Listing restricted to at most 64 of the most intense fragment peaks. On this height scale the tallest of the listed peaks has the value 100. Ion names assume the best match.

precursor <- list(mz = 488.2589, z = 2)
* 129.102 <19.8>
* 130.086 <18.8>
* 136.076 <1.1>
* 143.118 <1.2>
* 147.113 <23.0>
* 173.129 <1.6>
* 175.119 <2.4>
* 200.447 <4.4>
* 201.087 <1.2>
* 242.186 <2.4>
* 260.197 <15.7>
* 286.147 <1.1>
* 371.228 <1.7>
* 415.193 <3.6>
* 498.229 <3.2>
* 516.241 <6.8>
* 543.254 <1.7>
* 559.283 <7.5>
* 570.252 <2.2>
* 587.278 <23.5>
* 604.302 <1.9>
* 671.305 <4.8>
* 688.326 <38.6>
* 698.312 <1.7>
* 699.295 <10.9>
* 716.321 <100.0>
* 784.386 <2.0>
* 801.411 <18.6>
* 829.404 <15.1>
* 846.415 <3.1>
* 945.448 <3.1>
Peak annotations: {"147.113": "y1 +K", "260.197": "y2 +L", "415.193": "b3 +REE", "516.241": "b4 +T", "587.278": "b5 +A", "716.321": "b6 +E", "829.404": "b7 +L", "129.102": "y1-H2O", "130.086": "y1-NH3", "242.186": "y2-H2O", "371.228": "y3-H2O", "498.229": "b4-H2O", "570.252": "b5-NH3", "698.312": "b6-H2O", "699.295": "b6-NH3", "559.283": "a5", "688.326": "a6", "801.411": "a7", "201.087": "int(AE)"}
Peptide: REETAELK
Reliability: 0.99
Not ruled out: n/a
Modified residues: none | Chemical formula: C40H70N12O16 | Monoisotopic mass: 974.5033 Da | Precursor mass error: -0.0 ppm | Precursor neutral mass: 974.503 Da

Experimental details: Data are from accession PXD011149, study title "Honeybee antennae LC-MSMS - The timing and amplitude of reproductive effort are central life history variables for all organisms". In terms of species, the sample is from Apis mellifera. Protease used: trypsin. Run on Q Exactive.